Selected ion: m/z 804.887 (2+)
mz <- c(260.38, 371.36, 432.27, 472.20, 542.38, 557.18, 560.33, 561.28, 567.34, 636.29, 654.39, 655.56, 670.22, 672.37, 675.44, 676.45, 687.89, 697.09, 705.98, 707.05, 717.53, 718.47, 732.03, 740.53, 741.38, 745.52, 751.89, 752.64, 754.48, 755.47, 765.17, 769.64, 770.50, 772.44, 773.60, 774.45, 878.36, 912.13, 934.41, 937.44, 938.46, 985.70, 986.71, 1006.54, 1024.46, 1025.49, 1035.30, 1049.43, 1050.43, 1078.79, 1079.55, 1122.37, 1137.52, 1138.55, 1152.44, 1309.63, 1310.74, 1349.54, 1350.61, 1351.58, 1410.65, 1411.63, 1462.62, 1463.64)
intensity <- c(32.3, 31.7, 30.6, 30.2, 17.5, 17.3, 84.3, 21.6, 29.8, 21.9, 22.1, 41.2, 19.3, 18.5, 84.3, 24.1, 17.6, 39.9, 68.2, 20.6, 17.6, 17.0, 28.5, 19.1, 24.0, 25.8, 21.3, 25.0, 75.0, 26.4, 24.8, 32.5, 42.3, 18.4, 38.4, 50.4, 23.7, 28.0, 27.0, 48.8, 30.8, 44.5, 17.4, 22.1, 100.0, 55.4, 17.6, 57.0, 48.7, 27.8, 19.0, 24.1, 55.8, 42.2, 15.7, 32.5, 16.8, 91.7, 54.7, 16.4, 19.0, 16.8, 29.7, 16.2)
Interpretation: TPTGDLSFDDKGDLK (0.99)
Modifications: none; Formula: C69H109N17O27; Monoisotopic mass: 1607.7679 Da; Bonds covered: 11 of 14; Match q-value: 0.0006; Protein: Branched-chain amino acids ABC transporter-periplasmic leucine binding subunit (livK, Q88NR4); Species: Pseudomonas putida; Measured neutral mass: 1607.759 Da
Identified fragments:
260.38 y2
432.27 y4
472.20 b5
542.38 y5-H2O
560.33 y5
561.28 y5 13C
567.34 b6-H2O
654.39 b7-H2O
655.56 y12++
672.37 b7
675.44 y6
676.45 y6 13C
705.98 y13++
732.03 b14++
745.52 y14-H2O++
754.48 y14++
772.44 y7-H2O
934.41 b9
937.44 y8
938.46 y8 13C
1006.54 y9-H2O
1024.46 y9
1025.49 y9 13C
1049.43 b10
1137.52 y10
1138.55 y10 13C
1309.63 y12
1310.74 y12 13C
1349.54 b13
1350.61 b13 13C
1410.65 y13
1411.63 y13 13C
1462.62 b14
1463.64 b14 13C

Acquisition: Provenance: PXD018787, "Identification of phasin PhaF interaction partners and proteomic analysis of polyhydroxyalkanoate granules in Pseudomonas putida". The biological material was derived from Pseudomonas putida KT2440. Recorded for this sample: strain: KT2440; material: PHA granules; medium: M63 nitrogen-limited minimal medium with 15 mM sodium octanoate; time: 24 hours; extract: sucrose gradient granule isolation. Protein digestion was performed with trypsin. How were the spectra acquired? On LTQ Orbitrap Velos, using CID. Low-resolution MS/MS; allow 0.5 m/z on fragment masses.